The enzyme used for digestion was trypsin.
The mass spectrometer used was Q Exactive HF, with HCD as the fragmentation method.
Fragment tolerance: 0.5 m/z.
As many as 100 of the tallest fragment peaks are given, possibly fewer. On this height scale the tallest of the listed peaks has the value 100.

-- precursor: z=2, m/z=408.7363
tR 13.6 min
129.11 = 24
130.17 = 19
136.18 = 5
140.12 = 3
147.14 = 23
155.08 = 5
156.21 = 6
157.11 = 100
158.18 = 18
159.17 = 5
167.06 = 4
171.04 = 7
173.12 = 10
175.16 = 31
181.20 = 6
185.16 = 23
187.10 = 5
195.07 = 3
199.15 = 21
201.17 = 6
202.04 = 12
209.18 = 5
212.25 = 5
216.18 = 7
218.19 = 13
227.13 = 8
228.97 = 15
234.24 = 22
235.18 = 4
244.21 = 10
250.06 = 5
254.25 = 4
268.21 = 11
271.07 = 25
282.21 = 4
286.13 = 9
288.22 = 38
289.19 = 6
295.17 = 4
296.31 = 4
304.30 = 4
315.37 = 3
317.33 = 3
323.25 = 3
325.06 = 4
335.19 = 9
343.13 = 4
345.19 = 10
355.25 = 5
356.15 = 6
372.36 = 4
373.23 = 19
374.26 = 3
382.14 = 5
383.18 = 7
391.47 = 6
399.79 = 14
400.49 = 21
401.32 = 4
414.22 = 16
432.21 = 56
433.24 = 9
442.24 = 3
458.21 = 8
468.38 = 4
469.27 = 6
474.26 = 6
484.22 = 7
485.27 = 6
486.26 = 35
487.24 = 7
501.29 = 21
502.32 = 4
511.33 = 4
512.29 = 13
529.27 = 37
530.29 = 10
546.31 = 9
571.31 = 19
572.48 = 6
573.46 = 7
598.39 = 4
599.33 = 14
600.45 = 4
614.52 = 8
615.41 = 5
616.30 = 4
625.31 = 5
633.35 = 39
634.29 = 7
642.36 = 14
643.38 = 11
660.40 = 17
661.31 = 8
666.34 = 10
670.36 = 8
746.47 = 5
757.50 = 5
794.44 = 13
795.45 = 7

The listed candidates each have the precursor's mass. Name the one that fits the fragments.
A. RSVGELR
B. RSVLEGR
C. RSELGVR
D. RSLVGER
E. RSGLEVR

A (RSVGELR). A count of matched b and y ions gives 10 for A, 8 for B, 7 for C, 7 for D and 6 for E.

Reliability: near certain
Matched peaks:
175.16 y1
288.22 y2
474.26 y4
660.40 y6
244.21 b2
343.13 b3
529.27 b5
642.36 b6
157.11 y1-H2O
227.13 b2-NH3
383.18 b4-NH3
511.33 b5-H2O
512.29 b5-NH3
625.31 b6-NH3
129.11 a1
216.18 a2
501.29 a5
399.79 parent-H2O++
530.29 b5 M+1
661.31 y6 M+1